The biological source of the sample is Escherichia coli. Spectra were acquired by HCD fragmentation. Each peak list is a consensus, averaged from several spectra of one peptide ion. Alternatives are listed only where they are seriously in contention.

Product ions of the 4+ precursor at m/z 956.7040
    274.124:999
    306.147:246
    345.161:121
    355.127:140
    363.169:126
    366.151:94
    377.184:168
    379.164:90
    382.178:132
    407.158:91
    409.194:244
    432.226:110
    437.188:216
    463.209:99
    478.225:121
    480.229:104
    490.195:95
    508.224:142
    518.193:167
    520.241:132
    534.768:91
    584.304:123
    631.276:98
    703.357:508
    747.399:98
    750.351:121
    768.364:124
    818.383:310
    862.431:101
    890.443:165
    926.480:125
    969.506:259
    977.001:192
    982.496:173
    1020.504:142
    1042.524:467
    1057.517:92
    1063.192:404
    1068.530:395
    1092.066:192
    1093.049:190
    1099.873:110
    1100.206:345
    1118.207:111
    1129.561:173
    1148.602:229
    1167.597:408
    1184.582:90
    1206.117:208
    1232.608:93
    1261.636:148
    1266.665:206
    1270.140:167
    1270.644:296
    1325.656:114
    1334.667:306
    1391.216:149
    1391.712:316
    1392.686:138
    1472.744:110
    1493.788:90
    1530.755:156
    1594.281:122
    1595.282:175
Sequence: AMAYAQ(deam)GADYLEQDLVMTKDDNLVVLHDHYLDR
Est. probability: 0.98
Molecular formula: C167H255N43O56S2; Theoretical neutral mass: 3822.7869 Da; Bonds covered: 23 of 32; From protein: Glycerophosphodiester phosphodiesterase, periplasmic (glpQ, P09394); Location: 52-84; Taxon: Escherichia coli
Peaks accounted for:
703.36 y5
818.38 y6
478.23 y7^2+
1068.53 y8
534.77 y8^2+
1167.60 y9
584.30 y9^2+
1266.67 y10
1493.79 y12
747.40 y12^2+
862.43 y14^2+
926.48 y15^2+
977.00 y16^2+
1042.52 y17^2+
1092.07 y18^2+
1148.60 y19^2+
1206.12 y20^2+
1270.14 y21^2+
1334.67 y22^2+
1391.22 y23^2+
1472.74 y24^2+
1020.50 y25^3+
1594.28 y27^2+
1063.19 y27^3+
274.12 b3
437.19 b4
508.22 b5
1261.64 y21-17^2+
1325.66 y22-18^2+
409.19 a4
480.23 a5
306.15 internal-AYA
366.15 internal-MAY
407.16 internal-GADY
1270.64 y21^2+ 13C
1391.71 y23^2+ 13C